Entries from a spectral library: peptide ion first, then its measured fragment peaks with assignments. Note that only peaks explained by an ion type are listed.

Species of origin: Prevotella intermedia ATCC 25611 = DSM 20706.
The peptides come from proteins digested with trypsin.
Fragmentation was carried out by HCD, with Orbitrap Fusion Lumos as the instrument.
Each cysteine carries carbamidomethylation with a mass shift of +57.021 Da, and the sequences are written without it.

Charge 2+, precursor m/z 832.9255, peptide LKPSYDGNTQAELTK
129.102  957 (y1-18),
136.075  77 (imm Y),
147.112  94 (y1),
157.097  64 (internal PS-28),
185.091  138 (internal PS),
242.186  152 (b2),
248.160  84 (y2),
361.243  104 (y3),
463.181  102 (internal PSYD),
490.285  74 (y4),
561.322  98 (y5),
703.332  149 (y13-18^2),
712.337  1000 (y13^2),
767.876  49 (y14-17^2),
772.414  45 (y7-18),
776.385  205 (y14^2),
790.424  85 (y7),
961.491  268 (y9),
1076.518  298 (y10),
1239.583  237 (y11),
1326.611  383 (y12),
1405.660  76 (y13-18),
1406.644  101 (y13-17),
1423.666  811 (y13)
Estimated confidence: very strong

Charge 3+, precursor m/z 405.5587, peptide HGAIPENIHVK
86.096  106 (imm L/I),
87.055  34 (imm N),
110.071  273 (imm H),
129.102  54 (y1-18),
130.086  42 (y1-17),
147.112  100 (y1),
192.123  15 (y3^2),
195.087  194 (b2),
199.107  61 (internal PE-28),
209.139  85 (internal HV-28),
227.102  56 (internal PE),
228.170  17 (y2-18),
237.134  170 (internal HV),
238.633  26 (b5^2),
246.181  69 (y2),
248.114  172 (b3-18),
251.150  67 (internal IH),
266.124  558 (b3),
341.145  48 (internal PEN),
350.217  37 (internal IHV),
351.213  205 (a4),
365.192  113 (internal NIH),
379.208  1000 (b4),
383.239  180 (y3),
418.734  73 (y7^2),
454.230  26 (internal IPEN),
464.260  39 (internal NIHV),
476.730  16 (b9-17^2),
494.234  61 (internal ENIH),
496.323  59 (y4),
591.287  52 (internal PENIH),
593.340  36 (y5-17),
605.301  67 (b6),
610.365  121 (y5),
691.347  19 (a7),
719.344  65 (b7),
721.396  48 (y6-18),
739.405  97 (y6),
818.451  20 (y7-18),
832.430  22 (b8),
833.429  23 (b8+i),
836.456  46 (y7)
Estimated confidence: very strong

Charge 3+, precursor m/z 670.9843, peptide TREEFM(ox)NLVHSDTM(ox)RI
110.071  196 (imm H),
405.676  73 (b6^2),
406.206  206 (y7-64^2),
438.205  215 (y7^2),
462.696  176 (b7^2),
472.286  99 (y4-64),
488.242  88 (a4),
516.241  79 (b4),
536.284  73 (y4),
587.314  135 (y5-64),
635.314  130 (a5),
637.303  74 (b10^2),
649.651  1000 (precursor-64^3),
651.310  89 (y5),
663.307  70 (b5),
664.985  117 (precursor-18^3),
674.347  222 (y6-64),
738.343  355 (y6),
810.344  129 (b6),
811.406  431 (y7-64),
860.389  128 (b7-64),
875.401  449 (y7),
910.472  167 (y8-64),
924.389  391 (b7),
973.476  133 (b8-64),
974.464  169 (y8),
1009.474  75 (a8),
1037.470  160 (b8),
1072.537  186 (b9-64),
1136.537  225 (b9)
Estimated confidence: very strong

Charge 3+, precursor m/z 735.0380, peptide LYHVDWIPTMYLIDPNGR
110.071  20 (imm H),
136.075  204 (imm Y),
159.092  32 (imm W),
171.112  35 (internal PT-28),
181.097  48 (internal PT-18),
199.107  32 (internal PT),
222.121  31 (y4^2),
249.160  45 (a2),
277.154  36 (b2),
414.213  51 (b3),
426.209  76 (y4-17),
443.235  1000 (y4),
513.281  50 (b4),
558.262  274 (y5),
628.306  81 (b5),
638.821  48 (y11^2),
671.346  389 (y6),
784.427  237 (y7),
786.388  38 (a6),
814.385  242 (b6),
927.469  411 (b7),
947.492  252 (y8),
1078.532  64 (y9),
1107.554  74 (b9-18),
1125.566  52 (b9),
1179.582  43 (y10),
1256.608  93 (b10),
1276.628  61 (y11),
1419.665  57 (b11)
Estimated confidence: very strong

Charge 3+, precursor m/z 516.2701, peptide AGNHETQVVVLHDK
101.071  119 (a2),
110.071  303 (imm H),
129.102  1000 (y1-18),
147.112  131 (y1),
369.661  166 (b7^2),
399.198  281 (y3),
512.282  321 (y4),
582.258  204 (a6),
610.259  135 (b6),
611.350  607 (y5),
710.418  373 (y6),
738.315  427 (b7),
809.487  145 (y7),
837.384  336 (b8)
Estimated confidence: very strong